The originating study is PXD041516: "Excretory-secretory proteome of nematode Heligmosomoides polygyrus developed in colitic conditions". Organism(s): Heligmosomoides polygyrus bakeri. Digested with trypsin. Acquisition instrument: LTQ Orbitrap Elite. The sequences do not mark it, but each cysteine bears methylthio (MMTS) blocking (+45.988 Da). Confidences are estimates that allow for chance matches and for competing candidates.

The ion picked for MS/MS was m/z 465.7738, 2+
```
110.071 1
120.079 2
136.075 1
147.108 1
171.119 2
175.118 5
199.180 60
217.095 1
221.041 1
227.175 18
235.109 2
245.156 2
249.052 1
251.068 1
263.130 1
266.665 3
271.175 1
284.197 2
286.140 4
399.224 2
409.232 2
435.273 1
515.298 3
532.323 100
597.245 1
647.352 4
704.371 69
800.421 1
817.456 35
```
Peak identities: 175.118: y(1), 435.273: y(3), 532.323: y(4), 266.665: y(4)++, 647.352: y(5), 704.371: y(6), 817.456: y(7), 409.232: y(7)++, 227.175: b(2), 284.197: b(3), 399.224: b(4), 271.175: y(2)-NH3, 515.298: y(4)-NH3, 199.180: a(2), 286.140: int LGD, 120.079: imm(F)
Matches: {"ILGDPFIR": "firm"}
Mods: none | Formula: C44H71N11O11 | Precursor error: -0.4 ppm | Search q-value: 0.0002 | Measured neutral mass: 929.533 Da | Order not shown by the fragments: F6-I7